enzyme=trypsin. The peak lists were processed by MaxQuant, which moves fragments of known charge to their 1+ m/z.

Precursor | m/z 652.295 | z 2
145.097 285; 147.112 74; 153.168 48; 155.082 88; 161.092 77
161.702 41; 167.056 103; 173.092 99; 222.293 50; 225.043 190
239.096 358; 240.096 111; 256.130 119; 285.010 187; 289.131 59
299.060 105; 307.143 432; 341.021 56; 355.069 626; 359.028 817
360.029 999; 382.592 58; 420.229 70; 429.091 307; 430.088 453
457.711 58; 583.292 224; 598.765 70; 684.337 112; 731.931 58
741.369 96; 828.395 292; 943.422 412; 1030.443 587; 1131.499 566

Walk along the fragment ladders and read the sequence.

Converting the precursor at m/z 652.295 (2+) to neutral mass gives 1302.575 Da.

y series | from C-terminus | start H2O + H+ (19.018):
y1 147.112: +128.094 = K
y2 307.143: +160.031 = C(+57.02)
y3 420.229: +113.086 = L/I
y4 583.292: +163.063 = Y
y5 684.337: +101.045 = T
y6 741.369: +57.032 = G
y7 828.395: +87.026 = S
y8 943.422: +115.027 = D
y9 1030.443: +87.021 = S
y10 1131.499: +101.056 = T
Remainder from the last y ion to MH+: 172.08 = a gap that could be A + T

That gives [gap 172.08]TSDSGTYLC[+57.0215]K; these steps do not settle the rest. Any L could be I.

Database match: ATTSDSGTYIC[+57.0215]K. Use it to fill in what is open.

172.08: AT, 172.085 by calculation
Whole peptide: calculated 1302.576 Da, measured 1302.575.

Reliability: high, 99%
Marked peaks:
y1 147.112
y2 307.143
y3 420.229
y4 583.292
y5 684.337
y6 741.369
y7 828.395
y8 943.422
y9 1030.443
y10 1131.499
b2 173.092
y2-H2O 289.131
b2-H2O 155.082
b3-H2O 256.130
a2 145.097